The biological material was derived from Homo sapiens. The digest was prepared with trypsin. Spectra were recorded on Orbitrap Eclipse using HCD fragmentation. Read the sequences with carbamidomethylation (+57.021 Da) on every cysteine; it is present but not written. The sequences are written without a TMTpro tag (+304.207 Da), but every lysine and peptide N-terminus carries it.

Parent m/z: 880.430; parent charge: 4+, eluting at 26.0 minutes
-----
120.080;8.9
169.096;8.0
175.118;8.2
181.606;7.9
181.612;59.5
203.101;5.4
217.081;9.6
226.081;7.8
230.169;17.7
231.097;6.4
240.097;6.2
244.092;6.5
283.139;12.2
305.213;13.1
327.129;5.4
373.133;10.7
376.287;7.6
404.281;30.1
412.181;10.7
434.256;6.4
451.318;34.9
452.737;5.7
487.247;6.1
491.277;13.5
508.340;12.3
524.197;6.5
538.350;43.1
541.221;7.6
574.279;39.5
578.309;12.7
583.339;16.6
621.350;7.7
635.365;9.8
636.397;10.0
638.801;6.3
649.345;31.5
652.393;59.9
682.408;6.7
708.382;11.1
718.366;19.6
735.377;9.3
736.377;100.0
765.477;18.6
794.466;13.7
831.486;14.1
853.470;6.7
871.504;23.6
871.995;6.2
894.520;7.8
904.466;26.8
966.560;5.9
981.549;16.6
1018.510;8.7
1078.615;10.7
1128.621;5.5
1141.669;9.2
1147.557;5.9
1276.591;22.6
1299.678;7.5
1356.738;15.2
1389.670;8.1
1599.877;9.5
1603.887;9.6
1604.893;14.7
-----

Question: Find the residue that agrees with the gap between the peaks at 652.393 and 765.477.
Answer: Spacing 113.084 -> leucine or isoleucine (L/I), residue mass 113.084.

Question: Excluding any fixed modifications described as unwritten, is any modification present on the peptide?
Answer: None to report.

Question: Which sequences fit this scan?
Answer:
* GESASPANEEITEEQNGTANGFSEINSK - confident, 99%

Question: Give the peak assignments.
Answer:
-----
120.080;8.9 [immonium F]
169.096;8.0 [PA internal]
175.118;8.2 [unassigned]
181.606;7.9 [unassigned]
181.612;59.5 [unassigned]
203.101;5.4 [TE-CO internal]
217.081;9.6 [ES internal]
226.081;7.8 [NE-H2O internal]
230.169;17.7 [unassigned]
231.097;6.4 [TE internal]
240.097;6.2 [unassigned]
244.092;6.5 [NE internal]
283.139;12.2 [PAN internal]
305.213;13.1 [intact tag]
327.129;5.4 [unassigned]
373.133;10.7 [NEE internal]
376.287;7.6 [unassigned]
404.281;30.1 [unassigned]
412.181;10.7 [PANE internal]
434.256;6.4 [unassigned]
451.318;34.9 [y1]
452.737;5.7 [unassigned]
487.247;6.1 [unassigned]
491.277;13.5 [b2]
508.340;12.3 [unassigned]
524.197;6.5 [unassigned]
538.350;43.1 [y2]
541.221;7.6 [PANEE internal]
574.279;39.5 [unassigned]
578.309;12.7 [b3]
583.339;16.6 [unassigned]
621.350;7.7 [a4]
635.365;9.8 [y3-NH3]
636.397;10.0 [unassigned]
638.801;6.3 [unassigned]
649.345;31.5 [b4]
652.393;59.9 [y3]
682.408;6.7 [unassigned]
708.382;11.1 [a5]
718.366;19.6 [b5-H2O]
735.377;9.3 [unassigned]
736.377;100.0 [b5]
765.477;18.6 [y4]
794.466;13.7 [unassigned]
831.486;14.1 [unassigned]
853.470;6.7 [unassigned]
871.504;23.6 [unassigned]
871.995;6.2 [unassigned]
894.520;7.8 [y5]
904.466;26.8 [b7]
966.560;5.9 [unassigned]
981.549;16.6 [y6]
1018.510;8.7 [b8]
1078.615;10.7 [unassigned]
1128.621;5.5 [y7]
1141.669;9.2 [unassigned]
1147.557;5.9 [b9]
1276.591;22.6 [b10]
1299.678;7.5 [y9]
1356.738;15.2 [unassigned]
1389.670;8.1 [b11]
1599.877;9.5 [unassigned]
1603.887;9.6 [unassigned]
1604.893;14.7 [unassigned]
-----

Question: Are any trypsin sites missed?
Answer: None.

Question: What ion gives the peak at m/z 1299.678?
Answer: The peak at m/z 1299.678 is the ion y9, which here means the last 9 residues (NGFSEINSK), charge 1+.

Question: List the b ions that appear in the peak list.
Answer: b2, b3, b4, b5, b7, b8, b9, b10 and b11.

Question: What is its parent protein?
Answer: Polycomb protein SUZ12 (SUZ12, Q15022), residues 691 to 718.